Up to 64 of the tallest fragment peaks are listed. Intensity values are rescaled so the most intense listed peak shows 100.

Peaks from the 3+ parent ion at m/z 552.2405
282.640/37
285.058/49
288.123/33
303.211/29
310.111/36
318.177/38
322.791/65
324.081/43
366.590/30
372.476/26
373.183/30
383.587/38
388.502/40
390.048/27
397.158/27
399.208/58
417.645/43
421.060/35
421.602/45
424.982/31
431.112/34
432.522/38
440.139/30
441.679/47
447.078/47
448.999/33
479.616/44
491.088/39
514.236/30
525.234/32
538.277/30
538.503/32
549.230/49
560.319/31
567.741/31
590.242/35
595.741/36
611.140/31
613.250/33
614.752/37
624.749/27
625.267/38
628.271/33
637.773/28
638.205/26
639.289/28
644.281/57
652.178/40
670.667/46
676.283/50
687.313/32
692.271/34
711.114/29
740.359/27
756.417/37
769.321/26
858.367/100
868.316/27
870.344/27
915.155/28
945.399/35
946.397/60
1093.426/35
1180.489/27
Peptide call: VAFSASM(ox)SNTEDSHR
Posterior probability: 0.90
Runners-up: none close
Mods: oxidation on M7
Chemical formula: C66H103N21O27S
Calculated monoisotopic mass: 1653.7053 Da
Matched intensity: 15%
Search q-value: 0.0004
Measured neutral mass: 1653.700 Da
Fragment matches:
mz,ion
318.18,b3+
399.21,y3+
514.24,y4+
590.24,y10++
625.27,y5-H2O+
769.32,y14-H2O++
858.37,y7+
945.40,y8+

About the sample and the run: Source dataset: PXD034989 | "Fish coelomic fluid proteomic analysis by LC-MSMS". Peptides were generated by digestion with trypsin. Data were collected on timsTOF Pro.